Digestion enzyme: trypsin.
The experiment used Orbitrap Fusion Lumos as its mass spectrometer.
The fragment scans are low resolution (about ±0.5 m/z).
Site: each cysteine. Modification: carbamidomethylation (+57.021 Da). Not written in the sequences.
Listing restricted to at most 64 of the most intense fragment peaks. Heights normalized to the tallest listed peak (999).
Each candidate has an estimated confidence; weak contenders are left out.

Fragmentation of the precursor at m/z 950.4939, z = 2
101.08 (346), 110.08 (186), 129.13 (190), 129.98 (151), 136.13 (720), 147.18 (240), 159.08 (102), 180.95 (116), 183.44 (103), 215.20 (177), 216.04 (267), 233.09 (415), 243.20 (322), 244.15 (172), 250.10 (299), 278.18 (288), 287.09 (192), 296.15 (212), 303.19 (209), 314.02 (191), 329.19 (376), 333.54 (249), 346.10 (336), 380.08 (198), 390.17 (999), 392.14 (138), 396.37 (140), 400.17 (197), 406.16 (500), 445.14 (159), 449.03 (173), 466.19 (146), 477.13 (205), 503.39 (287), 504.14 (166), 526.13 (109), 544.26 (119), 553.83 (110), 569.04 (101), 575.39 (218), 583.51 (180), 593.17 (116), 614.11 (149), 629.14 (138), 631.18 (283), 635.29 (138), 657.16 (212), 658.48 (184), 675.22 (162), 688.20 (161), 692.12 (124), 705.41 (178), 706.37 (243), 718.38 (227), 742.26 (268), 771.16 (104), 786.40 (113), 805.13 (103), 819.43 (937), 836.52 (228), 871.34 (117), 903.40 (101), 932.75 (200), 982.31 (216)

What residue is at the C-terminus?
That is lysine (K).

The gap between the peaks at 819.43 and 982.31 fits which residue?
With a residue mass of 163.06, tyrosine (Y) matches the gap of 162.88.

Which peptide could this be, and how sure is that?
YNQANTLLYTSQLSGVK
Posterior probability: 99%

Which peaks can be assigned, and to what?
129.13 = y1-H2O, 147.18 = y1, 250.10 = a2, 278.18 = b2, 303.19 = y3, 390.17 = y4, 406.16 = b3, 477.13 = b4, 503.39 = y5, 631.18 = y6, 675.22 = b6-NH3, 692.12 = b6, 718.38 = y7, 819.43 = y8, 982.31 = y9

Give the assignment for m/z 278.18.
The peak at m/z 278.18 is the ion b2, which here means the first 2 residues (YN), charge 1+.

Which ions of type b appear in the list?
b2, b3, b4 and b6.

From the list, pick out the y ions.
y1, y3, y4, y5, y6, y7, y8 and y9.